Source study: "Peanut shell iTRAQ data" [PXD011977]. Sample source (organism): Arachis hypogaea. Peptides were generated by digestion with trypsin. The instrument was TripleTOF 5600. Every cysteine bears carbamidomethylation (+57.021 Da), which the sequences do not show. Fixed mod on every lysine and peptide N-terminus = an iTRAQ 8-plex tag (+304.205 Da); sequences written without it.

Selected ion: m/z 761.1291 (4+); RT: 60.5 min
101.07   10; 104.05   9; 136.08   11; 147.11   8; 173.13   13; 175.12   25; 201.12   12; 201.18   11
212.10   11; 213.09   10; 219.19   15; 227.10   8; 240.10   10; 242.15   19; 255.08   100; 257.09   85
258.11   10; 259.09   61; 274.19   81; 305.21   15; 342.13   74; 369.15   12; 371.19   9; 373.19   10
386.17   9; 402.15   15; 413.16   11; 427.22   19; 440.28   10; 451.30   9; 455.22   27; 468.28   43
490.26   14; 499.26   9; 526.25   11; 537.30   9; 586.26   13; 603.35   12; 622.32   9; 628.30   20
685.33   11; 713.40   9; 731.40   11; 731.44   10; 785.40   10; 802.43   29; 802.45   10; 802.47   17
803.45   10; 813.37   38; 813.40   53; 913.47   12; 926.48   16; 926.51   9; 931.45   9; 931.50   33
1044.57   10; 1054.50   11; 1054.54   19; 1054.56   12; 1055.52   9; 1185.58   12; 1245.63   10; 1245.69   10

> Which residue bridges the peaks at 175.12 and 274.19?
With a residue mass of 99.07, valine (V) matches the gap of 99.07.

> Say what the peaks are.
274.19 y2, 813.40 b4, 468.28 b1, 931.50 y8, 175.12 y1, 628.30 b2, 1054.54 b6, 926.48 b5, 305.21 tag ion, 490.26 y4, 913.47 y8-H2O, 1185.58 b7, 603.35 y5, 136.08 immonium Y, 731.40 y6, 685.33 b3, 785.40 y7-NH3, 1245.63 y11, 101.07 immonium Q, 1044.57 y9, 440.28 a1, 802.45 y7, 386.17 int. QEQ, 371.19 int. IQE, 104.05 immonium M, 713.40 y6-H2O

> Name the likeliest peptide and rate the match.
YCGQLQMIQEQISNLEAQITDVR (prob. 0.99)